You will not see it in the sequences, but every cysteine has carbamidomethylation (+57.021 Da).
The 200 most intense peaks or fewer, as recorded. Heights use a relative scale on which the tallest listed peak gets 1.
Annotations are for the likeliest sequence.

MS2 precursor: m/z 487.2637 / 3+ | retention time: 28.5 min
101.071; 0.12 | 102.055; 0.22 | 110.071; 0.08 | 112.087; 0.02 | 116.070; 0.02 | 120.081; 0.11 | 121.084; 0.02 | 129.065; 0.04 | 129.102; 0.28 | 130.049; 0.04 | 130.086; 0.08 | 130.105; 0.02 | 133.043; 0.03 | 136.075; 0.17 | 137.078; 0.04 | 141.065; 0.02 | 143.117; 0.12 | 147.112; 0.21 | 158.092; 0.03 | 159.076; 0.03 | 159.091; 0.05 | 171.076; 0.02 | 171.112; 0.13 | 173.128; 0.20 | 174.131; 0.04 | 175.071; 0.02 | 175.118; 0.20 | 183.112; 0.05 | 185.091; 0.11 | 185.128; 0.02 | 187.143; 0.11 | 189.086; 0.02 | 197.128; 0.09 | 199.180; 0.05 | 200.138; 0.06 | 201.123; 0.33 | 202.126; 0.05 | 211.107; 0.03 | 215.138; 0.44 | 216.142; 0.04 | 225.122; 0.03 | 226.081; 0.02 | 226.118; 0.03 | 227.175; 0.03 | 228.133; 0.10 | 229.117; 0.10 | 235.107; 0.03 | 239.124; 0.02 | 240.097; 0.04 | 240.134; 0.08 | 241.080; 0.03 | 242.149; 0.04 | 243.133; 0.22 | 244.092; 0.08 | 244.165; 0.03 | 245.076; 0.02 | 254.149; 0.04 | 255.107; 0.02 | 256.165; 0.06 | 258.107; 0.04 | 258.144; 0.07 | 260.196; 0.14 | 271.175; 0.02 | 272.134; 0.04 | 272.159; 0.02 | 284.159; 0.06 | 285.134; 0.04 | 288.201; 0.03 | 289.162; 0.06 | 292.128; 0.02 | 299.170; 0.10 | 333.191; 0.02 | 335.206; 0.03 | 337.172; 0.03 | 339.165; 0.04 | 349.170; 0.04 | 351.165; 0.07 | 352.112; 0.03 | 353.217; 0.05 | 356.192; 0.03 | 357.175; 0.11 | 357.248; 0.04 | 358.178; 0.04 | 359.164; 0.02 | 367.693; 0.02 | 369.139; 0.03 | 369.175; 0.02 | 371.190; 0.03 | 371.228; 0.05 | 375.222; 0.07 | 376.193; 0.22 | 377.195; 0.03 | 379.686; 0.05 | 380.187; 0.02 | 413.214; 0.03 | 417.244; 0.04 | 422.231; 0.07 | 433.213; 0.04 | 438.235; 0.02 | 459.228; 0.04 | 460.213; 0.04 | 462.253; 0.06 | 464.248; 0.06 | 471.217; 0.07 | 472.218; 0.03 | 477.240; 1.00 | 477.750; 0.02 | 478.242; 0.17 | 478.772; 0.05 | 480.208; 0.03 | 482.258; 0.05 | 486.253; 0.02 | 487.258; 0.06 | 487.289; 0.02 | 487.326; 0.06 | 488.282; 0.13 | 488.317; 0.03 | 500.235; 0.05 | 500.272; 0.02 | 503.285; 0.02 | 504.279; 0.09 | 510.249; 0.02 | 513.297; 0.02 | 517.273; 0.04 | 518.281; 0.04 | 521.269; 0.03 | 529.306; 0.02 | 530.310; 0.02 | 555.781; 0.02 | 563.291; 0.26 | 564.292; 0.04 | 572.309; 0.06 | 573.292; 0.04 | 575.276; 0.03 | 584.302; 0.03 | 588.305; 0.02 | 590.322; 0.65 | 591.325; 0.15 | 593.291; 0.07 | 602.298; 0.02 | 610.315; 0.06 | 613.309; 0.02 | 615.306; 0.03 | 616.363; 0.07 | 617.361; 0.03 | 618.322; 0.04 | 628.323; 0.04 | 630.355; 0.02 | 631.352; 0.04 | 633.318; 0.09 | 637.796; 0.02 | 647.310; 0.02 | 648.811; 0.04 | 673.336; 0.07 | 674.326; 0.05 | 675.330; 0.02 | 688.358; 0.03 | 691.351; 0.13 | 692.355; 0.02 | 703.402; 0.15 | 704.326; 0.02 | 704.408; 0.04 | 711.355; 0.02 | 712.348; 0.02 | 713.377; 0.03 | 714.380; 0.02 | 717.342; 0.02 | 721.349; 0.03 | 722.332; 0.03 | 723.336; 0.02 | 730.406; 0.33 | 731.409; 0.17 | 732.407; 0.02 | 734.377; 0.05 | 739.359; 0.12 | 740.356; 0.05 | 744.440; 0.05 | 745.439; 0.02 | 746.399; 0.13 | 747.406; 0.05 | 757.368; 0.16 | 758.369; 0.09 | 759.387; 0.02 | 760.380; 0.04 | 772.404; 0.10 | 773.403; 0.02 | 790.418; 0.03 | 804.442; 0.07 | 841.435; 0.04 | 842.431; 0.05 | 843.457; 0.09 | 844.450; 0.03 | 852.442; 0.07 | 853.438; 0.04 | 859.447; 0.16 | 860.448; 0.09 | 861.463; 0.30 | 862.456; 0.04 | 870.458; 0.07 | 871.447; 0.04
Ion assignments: 101.071 [immonium Q], 102.055 [a1], 112.087 [immonium R-NH3], 158.092 [y1-NH3], 175.118 [y1], 239.124 [y4^2], 240.134 [b2-H2O], 258.144 [b2], 272.134 [y2-NH3], 289.162 [y2], 353.217 [b3-H2O], 359.164 [y3-NH3], 371.190 [int. LEQ], 371.228 [b3], 376.193 [y3], 377.195 [y3+i], 459.228 [y4-H2O], 460.213 [y4-NH3], 477.240 [y4], 478.242 [y4+i], 482.258 [b4-H2O], 487.258 [parent^3], 500.235 [int. LEQE], 500.272 [b4], 572.309 [y5-H2O], 573.292 [y5-NH3], 590.322 [y5], 591.325 [y5+i], 610.315 [b5-H2O], 628.323 [b5], 703.402 [y6], 704.408 [y6+i], 739.359 [b6-H2O], 740.356 [b6-H2O+i], 757.368 [b6], 758.369 [b6+i], 852.442 [b7-H2O], 853.438 [b7-H2O+i], 870.458 [b7]
Peptide: EKLEQELITSNR
Confidence: 99%
Chemical formula: C61H106N18O23

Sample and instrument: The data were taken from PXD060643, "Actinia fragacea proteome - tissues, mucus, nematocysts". Sample origin: Actinia fragacea. Recorded for this sample: extract: SDT buffer protein extract, trypsin digest. Enzyme: trypsin. The instrument was Q Exactive HF.